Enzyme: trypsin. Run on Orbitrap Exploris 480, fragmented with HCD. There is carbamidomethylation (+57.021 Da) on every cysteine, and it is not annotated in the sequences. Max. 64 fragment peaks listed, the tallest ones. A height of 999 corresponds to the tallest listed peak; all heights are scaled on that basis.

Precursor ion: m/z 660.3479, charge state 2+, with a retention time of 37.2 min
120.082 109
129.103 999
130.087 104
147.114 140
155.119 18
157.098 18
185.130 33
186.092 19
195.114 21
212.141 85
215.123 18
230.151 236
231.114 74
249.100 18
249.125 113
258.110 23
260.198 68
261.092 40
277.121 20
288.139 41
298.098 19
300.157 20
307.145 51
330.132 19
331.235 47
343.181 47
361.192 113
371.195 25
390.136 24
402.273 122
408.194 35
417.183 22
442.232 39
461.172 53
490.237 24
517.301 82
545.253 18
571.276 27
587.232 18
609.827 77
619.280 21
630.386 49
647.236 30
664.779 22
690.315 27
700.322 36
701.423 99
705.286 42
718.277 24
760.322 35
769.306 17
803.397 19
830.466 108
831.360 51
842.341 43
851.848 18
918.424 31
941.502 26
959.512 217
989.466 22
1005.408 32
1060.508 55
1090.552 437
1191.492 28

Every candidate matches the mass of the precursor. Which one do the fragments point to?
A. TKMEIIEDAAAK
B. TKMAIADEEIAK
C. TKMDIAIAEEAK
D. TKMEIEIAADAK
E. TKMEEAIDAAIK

The answer is E. The counts of b and y ions that match are 8 for A, 8 for B, 6 for C, 8 for D and 20 for E.

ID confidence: secure
Explained peaks: 129.10 -> y1-H2O, 130.09 -> y1-NH3, 147.11 -> y1, 185.13 -> int AI, 212.14 -> b2-H2O, 230.15 -> b2, 258.11 -> int DAA, 260.20 -> y2, 261.09 -> int ME, 300.16 -> int AID, 330.13 -> int EEA, 331.24 -> y3, 343.18 -> b3-H2O, 361.19 -> b3, 371.20 -> int AIDA, 390.14 -> int MEE, 402.27 -> y4, 461.17 -> int MEEA, 490.24 -> b4, 517.30 -> y5, 609.83 -> y11++, 619.28 -> b5, 630.39 -> y6, 690.32 -> b6, 701.42 -> y7, 803.40 -> b7, 830.47 -> y8, 918.42 -> b8, 941.50 -> y9-H2O, 959.51 -> y9, 989.47 -> b9, 1060.51 -> b10, 1090.55 -> y10